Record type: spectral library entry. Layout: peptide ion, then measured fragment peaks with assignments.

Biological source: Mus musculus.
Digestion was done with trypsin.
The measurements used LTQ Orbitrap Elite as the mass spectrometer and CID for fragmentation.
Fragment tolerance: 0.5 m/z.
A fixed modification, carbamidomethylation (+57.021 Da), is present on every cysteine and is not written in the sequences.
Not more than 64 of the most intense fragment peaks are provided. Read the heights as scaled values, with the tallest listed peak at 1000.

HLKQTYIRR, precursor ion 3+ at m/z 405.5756
138.11; 11
175.09; 56 [y1]
178.21; 31
223.17; 139 [a2]
224.28; 29
251.17; 175 [b2]
252.36; 27
278.20; 11
287.24; 24
314.51; 11
331.36; 13
346.63; 13
353.56; 15
355.15; 38
360.12; 22
372.32; 14
373.35; 28
377.30; 33 [b6-18^2]
378.66; 15
379.63; 28
384.27; 15
385.13; 15
385.90; 51
387.17; 17
390.61; 13
391.28; 129
393.04; 28
394.09; 168
395.00; 13
396.03; 28
396.96; 18
399.12; 17
400.02; 75
410.13; 11
411.01; 13
418.97; 58 [y6^2]
420.84; 11
427.36; 16
428.57; 17
444.64; 23
460.68; 11
465.54; 15
473.48; 10
474.38; 92
482.95; 960 [y7^2]
483.74; 228
487.74; 10
488.57; 10
498.39; 10
511.90; 11
512.92; 14
519.13; 16
519.98; 15
520.92; 66 [b8^2]
521.61; 15
522.56; 15
529.95; 57
530.88; 67
533.34; 14
539.62; 1000 [y8^2]
540.57; 41
590.69; 16
790.62; 28
808.71; 10
Est. probability: 99%